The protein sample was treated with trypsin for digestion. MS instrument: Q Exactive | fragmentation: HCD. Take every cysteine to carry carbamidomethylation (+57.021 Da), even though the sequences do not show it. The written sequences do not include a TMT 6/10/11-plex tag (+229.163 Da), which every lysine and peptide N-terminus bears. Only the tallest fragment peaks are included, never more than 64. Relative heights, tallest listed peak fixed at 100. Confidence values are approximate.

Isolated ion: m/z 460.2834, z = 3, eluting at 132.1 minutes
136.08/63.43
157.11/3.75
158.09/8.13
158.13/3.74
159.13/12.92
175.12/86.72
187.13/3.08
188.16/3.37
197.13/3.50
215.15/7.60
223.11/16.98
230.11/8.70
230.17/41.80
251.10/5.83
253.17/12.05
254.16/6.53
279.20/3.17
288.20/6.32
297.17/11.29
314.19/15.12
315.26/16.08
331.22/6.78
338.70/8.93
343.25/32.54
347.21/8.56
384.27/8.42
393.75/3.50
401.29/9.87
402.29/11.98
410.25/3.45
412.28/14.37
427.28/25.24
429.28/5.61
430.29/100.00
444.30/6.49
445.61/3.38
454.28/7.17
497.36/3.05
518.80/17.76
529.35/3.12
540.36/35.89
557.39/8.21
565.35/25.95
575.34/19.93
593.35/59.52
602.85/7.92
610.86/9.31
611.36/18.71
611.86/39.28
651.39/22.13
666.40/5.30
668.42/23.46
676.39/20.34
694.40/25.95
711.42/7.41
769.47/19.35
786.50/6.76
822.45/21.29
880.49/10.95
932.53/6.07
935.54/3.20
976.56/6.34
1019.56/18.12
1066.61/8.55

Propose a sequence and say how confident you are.
LSYTQLLRR
Confidence: near certain, 99%

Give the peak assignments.
imm Y	136.08
y1-H2O	157.11
y1-NH3	158.09
y1	175.12
int SY-CO	223.11
int TQ	230.11
whole tag	230.17
int SY	251.10
y4²⁺	279.20
y2-NH3	314.19
a1	315.26
y2	331.22
b1	343.25
y6²⁺	393.75
a2	402.29
b2-H2O	412.28
y3-NH3	427.28
b2	430.29
y3	444.30
p-H2O³⁺	454.28
y8²⁺	518.80
y4-NH3	540.36
y4	557.39
a3	565.35
b3-H2O	575.34
b3	593.35
a4	666.40
y5-NH3	668.42
b4-H2O	676.39
b4	694.40
y6-NH3	769.47
y6	786.50
b5	822.45
y7-NH3	932.53
b6	935.54
y8-NH3	1019.56

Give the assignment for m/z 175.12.
Peak at m/z 175.12, assigned y1: the last residue (R), charge 1+.